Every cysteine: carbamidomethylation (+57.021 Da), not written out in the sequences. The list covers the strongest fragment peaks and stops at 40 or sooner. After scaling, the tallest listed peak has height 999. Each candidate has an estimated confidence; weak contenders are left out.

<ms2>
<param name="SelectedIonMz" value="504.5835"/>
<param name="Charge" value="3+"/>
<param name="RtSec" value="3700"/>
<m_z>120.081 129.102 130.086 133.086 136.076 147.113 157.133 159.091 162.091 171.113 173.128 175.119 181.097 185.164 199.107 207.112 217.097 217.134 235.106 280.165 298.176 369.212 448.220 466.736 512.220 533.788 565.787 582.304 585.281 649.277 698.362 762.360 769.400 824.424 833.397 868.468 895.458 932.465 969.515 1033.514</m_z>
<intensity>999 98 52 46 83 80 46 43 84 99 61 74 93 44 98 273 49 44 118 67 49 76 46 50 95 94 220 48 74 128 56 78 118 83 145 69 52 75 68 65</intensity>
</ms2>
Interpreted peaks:
mz,ion
147.113,y1 +K
512.220,y4 +SMM[Oxidation]
649.277,y5 +H
762.360,y6 +L
833.397,y7 +A
932.465,y8 +V
466.736,y8²⁺
1033.514,y9 +T
565.787,y10²⁺ +P
235.106,b2 +FS
129.102,y1-H2O
130.086,y1-NH3
448.220,y4-CH4SO
585.281,y5-CH4SO
698.362,y6-CH4SO
769.400,y7-CH4SO
868.468,y8-CH4SO
969.515,y9-CH4SO
533.788,y10-CH4SO²⁺
217.097,b2-H2O
207.112,a2
171.113,internal VA
181.097,internal PT-H2O
199.107,internal PT
280.165,internal PTV-H2O
298.176,internal PTV
369.212,internal PTVA
120.081,imm F
Possible peptides: {"FSFPTVALHSMM[Oxidation]K": "possible", "FSFPTVALHSM[Oxidation]MK": "possible"}
Positional isomers that this scan does not fully resolve.
From protein: Probable ATP-dependent RNA helicase DDX49 (DDX49, Q9Y6V7)
Position in protein: 271-283
Protein's organism: Homo sapiens

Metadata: The specimen is from Homo sapiens. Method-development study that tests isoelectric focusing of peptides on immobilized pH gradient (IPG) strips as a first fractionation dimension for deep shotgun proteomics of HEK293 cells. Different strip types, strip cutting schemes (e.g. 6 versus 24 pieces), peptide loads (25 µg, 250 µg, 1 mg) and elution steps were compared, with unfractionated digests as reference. Experimental condition: run type: fraction series; strain: HEK293; material: cells; dose: 1 mg peptide; fraction: 06. The digestion used trypsin. Acquired with HCD fragmentation.